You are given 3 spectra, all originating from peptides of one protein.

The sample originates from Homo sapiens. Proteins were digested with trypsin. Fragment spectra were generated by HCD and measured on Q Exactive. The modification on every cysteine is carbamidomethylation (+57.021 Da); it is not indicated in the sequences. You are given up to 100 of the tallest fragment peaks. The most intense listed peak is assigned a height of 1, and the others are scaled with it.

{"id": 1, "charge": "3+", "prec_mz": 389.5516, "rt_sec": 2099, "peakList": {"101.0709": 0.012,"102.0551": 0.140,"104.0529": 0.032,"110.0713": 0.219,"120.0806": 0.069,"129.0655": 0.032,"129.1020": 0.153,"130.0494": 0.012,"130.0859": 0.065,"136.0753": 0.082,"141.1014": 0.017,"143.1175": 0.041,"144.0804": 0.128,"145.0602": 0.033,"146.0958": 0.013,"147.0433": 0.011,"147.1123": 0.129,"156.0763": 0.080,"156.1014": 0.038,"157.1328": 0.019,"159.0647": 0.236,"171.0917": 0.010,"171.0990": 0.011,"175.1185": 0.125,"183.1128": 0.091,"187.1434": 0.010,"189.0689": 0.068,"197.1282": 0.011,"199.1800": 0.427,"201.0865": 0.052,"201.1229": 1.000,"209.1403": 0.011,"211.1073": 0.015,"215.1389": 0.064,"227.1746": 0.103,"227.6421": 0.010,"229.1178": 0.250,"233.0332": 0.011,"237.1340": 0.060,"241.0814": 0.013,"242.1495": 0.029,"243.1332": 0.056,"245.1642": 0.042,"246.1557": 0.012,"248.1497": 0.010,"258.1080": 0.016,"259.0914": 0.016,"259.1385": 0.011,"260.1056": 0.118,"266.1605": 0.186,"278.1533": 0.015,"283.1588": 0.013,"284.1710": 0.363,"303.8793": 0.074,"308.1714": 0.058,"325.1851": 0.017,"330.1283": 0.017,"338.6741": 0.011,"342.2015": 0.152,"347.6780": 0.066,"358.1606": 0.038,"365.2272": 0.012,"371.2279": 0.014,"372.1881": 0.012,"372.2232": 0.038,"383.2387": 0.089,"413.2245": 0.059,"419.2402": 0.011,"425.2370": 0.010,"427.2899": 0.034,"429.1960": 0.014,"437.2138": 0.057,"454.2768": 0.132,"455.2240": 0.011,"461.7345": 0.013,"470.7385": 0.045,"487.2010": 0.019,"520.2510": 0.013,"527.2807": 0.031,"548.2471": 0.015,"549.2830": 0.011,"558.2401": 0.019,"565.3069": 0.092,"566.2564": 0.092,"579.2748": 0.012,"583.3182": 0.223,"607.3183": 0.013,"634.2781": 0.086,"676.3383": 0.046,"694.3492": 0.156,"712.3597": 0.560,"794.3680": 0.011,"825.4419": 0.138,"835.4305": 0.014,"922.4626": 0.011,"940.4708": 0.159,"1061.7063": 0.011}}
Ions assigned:
  147.11 y1
  284.17 y2
  383.24 y3
  454.28 y4
  227.64 y4++
  583.32 y5
  712.36 y6
  825.44 y7
  413.22 y7++
  940.47 y8
  470.74 y8++
  527.28 y9++
  227.17 b2
  342.20 b3
  129.10 y1-H2O
  130.09 y1-NH3
  266.16 y2-H2O
  365.23 y3-H2O
  565.31 y5-H2O
  283.16 y5-H2O++
  694.35 y6-H2O
  347.68 y6-H2O++
  922.46 y8-H2O
  461.73 y8-H2O++
  199.18 a2
  201.09 int(EA)
  201.12 int(LD-CO)
  209.14 int(VH-CO)
  215.14 int(IE-CO)
  229.12 int(LD)
  237.13 int(VH)
  241.08 int(EE-H2O)
  243.13 int(IE)
  259.09 int(EE)
  308.17 int(AVH)
  330.13 int(EEA)
  358.16 int(DIE)
  429.20 int(EEAV)
  437.21 int(EAVH)
  487.20 int(DIEE)
  102.06 E immonium
  110.07 H immonium
Plausible peptides: {"LLDIEEAVHK": "99%"}

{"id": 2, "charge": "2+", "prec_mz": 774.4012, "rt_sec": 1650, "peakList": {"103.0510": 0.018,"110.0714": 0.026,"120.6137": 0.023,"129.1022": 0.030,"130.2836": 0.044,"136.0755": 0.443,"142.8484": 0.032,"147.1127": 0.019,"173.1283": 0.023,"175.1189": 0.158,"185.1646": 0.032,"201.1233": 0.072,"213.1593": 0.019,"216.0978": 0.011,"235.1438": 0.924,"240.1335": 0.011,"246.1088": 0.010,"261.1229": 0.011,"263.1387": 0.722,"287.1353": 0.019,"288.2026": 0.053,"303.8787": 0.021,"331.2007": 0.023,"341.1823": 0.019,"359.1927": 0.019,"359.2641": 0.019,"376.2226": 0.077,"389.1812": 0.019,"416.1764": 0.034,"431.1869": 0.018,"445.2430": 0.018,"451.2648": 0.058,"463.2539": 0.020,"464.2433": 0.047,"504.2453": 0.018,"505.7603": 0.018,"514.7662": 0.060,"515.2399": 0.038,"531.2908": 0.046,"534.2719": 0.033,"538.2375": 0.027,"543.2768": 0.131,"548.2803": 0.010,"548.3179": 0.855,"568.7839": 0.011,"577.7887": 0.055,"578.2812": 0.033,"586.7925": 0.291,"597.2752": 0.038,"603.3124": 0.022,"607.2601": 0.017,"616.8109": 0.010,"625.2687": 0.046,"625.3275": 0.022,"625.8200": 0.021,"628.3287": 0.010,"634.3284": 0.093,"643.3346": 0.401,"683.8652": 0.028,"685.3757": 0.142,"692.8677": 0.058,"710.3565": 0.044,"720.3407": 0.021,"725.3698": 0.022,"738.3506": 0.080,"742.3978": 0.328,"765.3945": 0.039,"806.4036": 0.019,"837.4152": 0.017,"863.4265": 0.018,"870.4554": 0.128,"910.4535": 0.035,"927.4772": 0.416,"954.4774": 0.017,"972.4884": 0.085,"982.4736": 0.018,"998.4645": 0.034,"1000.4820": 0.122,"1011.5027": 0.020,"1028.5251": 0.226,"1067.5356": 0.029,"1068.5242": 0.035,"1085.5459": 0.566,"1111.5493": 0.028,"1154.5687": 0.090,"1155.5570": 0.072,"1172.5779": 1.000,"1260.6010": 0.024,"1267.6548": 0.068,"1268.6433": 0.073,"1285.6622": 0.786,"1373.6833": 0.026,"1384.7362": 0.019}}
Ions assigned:
  175.12 y1
  288.20 y2
  451.26 y3
  548.32 y4
  685.38 y5
  742.40 y6
  870.46 y7
  927.48 y8
  464.24 y8++
  1028.53 y9
  514.77 y9++
  1085.55 y10
  543.28 y10++
  1172.58 y11
  586.79 y11++
  1285.66 y12
  643.33 y12++
  1384.74 y13
  692.87 y13++
  263.14 b2
  376.22 b3
  463.25 b4
  806.40 b8
  863.43 b9
  1000.48 b10
  1260.60 b12
  1373.68 b13
  531.29 y4-NH3
  725.37 y6-NH3
  910.45 y8-NH3
  1011.50 y9-NH3
  505.76 y9-H2O++
  1067.54 y10-H2O
  1068.52 y10-NH3
  534.27 y10-H2O++
  1154.57 y11-H2O
  1155.56 y11-NH3
  577.79 y11-H2O++
  578.28 y11-NH3++
  1267.65 y12-H2O
  1268.64 y12-NH3
  634.33 y12-H2O++
  683.87 y13-H2O++
  445.24 b4-H2O
  603.31 b6-H2O
  982.47 b10-H2O
  235.14 a2
  972.49 a10
  765.39 precursor-H2O++
  173.13 int(LS-CO)
  185.16 int(VL-CO)
  201.12 int(LS)
  213.16 int(VL)
  216.10 int(GTG)
  246.11 int(SGT)
  261.12 int(PY)
  287.14 int(TGQ)
  359.19 int(LSGT)
  110.07 H immonium
  136.08 Y immonium
Plausible peptides: {"YVLSGTGQGHPYIR": "99%"}

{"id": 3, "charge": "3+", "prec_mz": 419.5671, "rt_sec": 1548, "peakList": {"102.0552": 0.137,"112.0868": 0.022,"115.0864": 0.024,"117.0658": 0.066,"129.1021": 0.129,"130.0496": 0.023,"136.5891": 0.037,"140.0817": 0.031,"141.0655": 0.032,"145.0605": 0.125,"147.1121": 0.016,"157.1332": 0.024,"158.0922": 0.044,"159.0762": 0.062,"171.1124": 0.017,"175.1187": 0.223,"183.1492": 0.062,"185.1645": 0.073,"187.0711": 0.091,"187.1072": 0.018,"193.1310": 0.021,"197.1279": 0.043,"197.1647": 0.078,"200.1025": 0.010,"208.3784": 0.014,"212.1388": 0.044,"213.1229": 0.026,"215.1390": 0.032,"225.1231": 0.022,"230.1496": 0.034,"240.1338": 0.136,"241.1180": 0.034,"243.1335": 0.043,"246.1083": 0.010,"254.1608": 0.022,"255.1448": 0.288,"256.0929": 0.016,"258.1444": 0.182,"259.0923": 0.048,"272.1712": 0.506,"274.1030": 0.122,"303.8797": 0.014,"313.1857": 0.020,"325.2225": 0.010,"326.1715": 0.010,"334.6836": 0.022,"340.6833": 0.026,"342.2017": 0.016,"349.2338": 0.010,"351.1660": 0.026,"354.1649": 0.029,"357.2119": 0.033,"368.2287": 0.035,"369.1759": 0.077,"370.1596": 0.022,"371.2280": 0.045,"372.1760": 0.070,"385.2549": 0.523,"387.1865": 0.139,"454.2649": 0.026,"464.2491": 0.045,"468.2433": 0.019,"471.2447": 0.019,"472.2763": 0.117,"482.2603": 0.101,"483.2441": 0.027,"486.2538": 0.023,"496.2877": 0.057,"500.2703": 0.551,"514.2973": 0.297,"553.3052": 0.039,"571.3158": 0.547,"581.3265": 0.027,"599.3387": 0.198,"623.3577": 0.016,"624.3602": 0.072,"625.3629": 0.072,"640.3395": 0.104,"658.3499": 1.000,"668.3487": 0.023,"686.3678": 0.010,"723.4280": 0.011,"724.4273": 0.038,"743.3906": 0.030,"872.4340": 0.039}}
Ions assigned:
  175.12 y1
  272.17 y2
  136.59 y2++
  385.25 y3
  193.13 y3++
  514.30 y4
  571.32 y5
  658.35 y6
  258.14 b2
  387.19 b3
  500.27 b4
  599.34 b5
  686.37 b6
  743.39 b7
  872.43 b8
  158.09 y1-NH3
  254.16 y2-H2O
  255.14 y2-NH3
  368.23 y3-NH3
  496.29 y4-H2O
  553.31 y5-H2O
  640.34 y6-H2O
  240.13 b2-H2O
  241.12 b2-NH3
  369.18 b3-H2O
  370.16 b3-NH3
  482.26 b4-H2O
  483.24 b4-NH3
  581.33 b5-H2O
  334.68 b6-H2O++
  230.15 a2
  472.28 a4
  117.07 int(SG-CO)
  145.06 int(SG)
  159.08 int(GE-CO)
  187.07 int(GE)
  187.11 int(VS)
  215.14 int(EL-CO)
  225.12 int(EL-H2O)
  243.13 int(EL)
  256.09 int(SGE-H2O)
  259.09 int(EE)
  274.10 int(SGE)
  342.20 int(ELV)
  354.16 int(EEL-H2O)
  357.21 int(LVSG)
  372.18 int(EEL)
  471.24 int(EELV)
  102.06 E immonium
  112.09 R-NH3 immonium
Plausible peptides: {"KEELVSGELPR": "99%"}

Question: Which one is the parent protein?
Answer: Xin actin-binding repeat-containing protein 1 (XIRP1, Q702N8).